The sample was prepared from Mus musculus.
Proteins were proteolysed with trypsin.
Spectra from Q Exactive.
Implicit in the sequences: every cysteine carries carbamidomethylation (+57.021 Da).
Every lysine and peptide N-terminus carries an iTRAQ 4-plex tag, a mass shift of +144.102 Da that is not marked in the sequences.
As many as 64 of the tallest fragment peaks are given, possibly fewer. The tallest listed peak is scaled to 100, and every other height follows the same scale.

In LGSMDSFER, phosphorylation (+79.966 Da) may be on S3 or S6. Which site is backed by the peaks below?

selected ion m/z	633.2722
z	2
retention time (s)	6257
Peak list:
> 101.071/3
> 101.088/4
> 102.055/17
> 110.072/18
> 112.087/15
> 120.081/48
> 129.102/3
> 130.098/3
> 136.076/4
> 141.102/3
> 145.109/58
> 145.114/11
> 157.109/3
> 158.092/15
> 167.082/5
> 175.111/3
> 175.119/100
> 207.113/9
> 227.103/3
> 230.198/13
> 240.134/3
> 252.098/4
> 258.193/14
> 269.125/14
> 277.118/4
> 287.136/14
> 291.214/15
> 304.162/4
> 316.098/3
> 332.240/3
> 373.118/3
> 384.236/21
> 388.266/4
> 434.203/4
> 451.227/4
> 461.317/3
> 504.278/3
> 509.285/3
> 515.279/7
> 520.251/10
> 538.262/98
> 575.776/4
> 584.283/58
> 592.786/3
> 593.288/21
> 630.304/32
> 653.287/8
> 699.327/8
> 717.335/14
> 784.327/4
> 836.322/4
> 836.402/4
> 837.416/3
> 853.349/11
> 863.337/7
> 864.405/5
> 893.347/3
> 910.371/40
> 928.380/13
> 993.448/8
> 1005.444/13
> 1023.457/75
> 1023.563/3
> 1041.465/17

S3, not S6, is consistent with y4 at 538.262, y5 at 653.287 and y6 at 784.327. Site assignment: S3 (LGS[+79.9663]MDSFER).

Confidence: 99%
Ion assignments: 175.119: y1, 304.162: y2, 451.227: y3, 538.262: y4, 653.287: y5, 784.327: y6, 258.193: b1, 157.109: y1-H2O, 158.092: y1-NH3, 287.136: y2-NH3, 434.203: y3-NH3, 520.251: y4-H2O, 853.349: y7-H3PO4, 910.371: y8-H3PO4, 384.236: b3-H3PO4, 515.279: b4-H3PO4, 630.304: b5-H3PO4, 717.335: b6-H3PO4, 864.405: b7-H3PO4, 993.448: b8-H3PO4, 230.198: a1, 584.283: prec-H3PO4^2, 277.118: int(FE), 102.055: imm E, 112.087: imm R-NH3, 120.081: imm F, 145.109: tag ion